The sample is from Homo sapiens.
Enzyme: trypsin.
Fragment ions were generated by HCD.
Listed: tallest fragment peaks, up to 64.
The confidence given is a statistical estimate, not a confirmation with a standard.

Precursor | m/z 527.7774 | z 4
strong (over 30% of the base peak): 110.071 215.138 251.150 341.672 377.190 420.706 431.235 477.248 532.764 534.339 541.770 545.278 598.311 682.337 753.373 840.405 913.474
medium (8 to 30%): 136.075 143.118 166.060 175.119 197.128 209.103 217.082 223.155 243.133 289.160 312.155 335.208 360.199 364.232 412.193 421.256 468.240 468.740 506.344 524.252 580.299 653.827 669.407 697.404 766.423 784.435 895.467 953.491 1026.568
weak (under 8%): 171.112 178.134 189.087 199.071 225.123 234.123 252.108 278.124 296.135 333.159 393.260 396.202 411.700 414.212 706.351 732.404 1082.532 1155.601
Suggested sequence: GLIHLYSELELSAHNAANR
ID confidence: high, 99%
Mods: none; Monoisotopic mass: 2107.0811 Da; Error: -0.3 ppm; Explained intensity: 94%; Bonds covered: 16 of 18; Protein match: Amyloid beta precursor protein binding family B member 1 (APBB1, O00213); Precursor neutral mass: 2107.080 Da; Order taken from the database: G1-L2, I3-H4
Peak annotations:
175.119  y1
289.160  y2
360.199  y3
431.235  y4
545.278  y5
682.337  y6
341.672  y6 2+
753.373  y7
377.190  y7 2+
840.405  y8
420.706  y8 2+
953.491  y9
477.248  y9 2+
1082.532  y10
541.770  y10 2+
598.311  y11 2+
706.351  y13 2+
171.112  b2
421.256  b4
534.339  b5
697.404  b6
784.435  b7
913.474  b8
1026.568  b9
1155.601  b10
414.212  y4-NH3
333.159  y6-NH3 2+
411.700  y8-H2O 2+
412.193  y8-NH3 2+
468.240  y9-H2O 2+
468.740  y9-NH3 2+
532.764  y10-H2O 2+
653.827  y12-H2O 2+
766.423  b7-H2O
895.467  b8-H2O
143.118  a2
393.260  a4
506.344  a5
669.407  a6
189.087  int. SE-CO
199.071  int. SE-H2O
209.103  int. AH
215.138  int. EL-CO
217.082  int. SE
223.155  int. IH-CO
225.123  int. EL-H2O
243.133  int. EL
251.150  int. IH
252.108  int. HN
278.124  int. SAH-H2O
296.135  int. SAH
364.232  int. LIH
110.071  Imm-H
136.075  Imm-Y